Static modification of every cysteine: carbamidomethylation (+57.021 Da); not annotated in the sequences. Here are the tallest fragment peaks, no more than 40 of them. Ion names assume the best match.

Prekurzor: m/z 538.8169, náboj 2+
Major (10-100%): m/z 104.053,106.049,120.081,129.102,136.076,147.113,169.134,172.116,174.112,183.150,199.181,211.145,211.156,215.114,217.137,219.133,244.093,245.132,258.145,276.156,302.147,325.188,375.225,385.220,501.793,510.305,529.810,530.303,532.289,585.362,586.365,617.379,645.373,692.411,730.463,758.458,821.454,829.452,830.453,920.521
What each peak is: 692.411 is y6, 821.454 is y7, 920.521 is y8, 385.220 is b3, 532.289 is b4, 645.373 is b5, 758.458 is b6, 215.114 is y2-NH3, 302.147 is y3-NH3, 617.379 is a5, 730.463 is a6, 529.810 is precursor-H2O++, 530.303 is precursor-NH3++, 120.081 is F immonium
Proposed peptide: RVEFIISRG
Posterior probability: 99%
Theoretical neutral mass: 1075.6138 Da
Bond coverage: 6 of 8
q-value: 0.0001
Protein: OmpA family protein (ompF, D5RC11)
Neutral mass: 1075.619 Da
Residues whose order the peaks leave open: S7-G9

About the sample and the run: This one is from Fusobacterium nucleatum subsp. nucleatum ATCC 23726. The sample: strain: ATCC 23726; material: cells; genome: NZ_CP028109.1. The proteins were cleaved with trypsin. Instrument used: Orbitrap Fusion. Fragmentation used: HCD.